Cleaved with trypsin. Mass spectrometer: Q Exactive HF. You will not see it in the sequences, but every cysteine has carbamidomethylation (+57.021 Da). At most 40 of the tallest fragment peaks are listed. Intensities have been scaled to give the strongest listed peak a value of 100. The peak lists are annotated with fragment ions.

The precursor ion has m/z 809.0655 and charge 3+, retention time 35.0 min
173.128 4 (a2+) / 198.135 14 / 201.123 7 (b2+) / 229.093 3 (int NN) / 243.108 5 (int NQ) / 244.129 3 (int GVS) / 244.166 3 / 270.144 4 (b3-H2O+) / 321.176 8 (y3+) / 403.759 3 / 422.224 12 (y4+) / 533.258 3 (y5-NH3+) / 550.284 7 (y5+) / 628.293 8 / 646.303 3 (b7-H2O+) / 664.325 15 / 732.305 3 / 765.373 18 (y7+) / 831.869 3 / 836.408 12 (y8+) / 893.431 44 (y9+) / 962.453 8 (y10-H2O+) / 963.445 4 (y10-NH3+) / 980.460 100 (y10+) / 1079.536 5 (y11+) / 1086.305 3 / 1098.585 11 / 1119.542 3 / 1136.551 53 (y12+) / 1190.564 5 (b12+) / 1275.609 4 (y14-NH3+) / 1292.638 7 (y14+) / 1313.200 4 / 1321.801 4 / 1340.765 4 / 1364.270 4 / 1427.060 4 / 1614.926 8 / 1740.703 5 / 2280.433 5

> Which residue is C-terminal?
Lysine (K)

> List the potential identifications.
* LSSSSTTLNNQGVGVSGATNQTSSK, high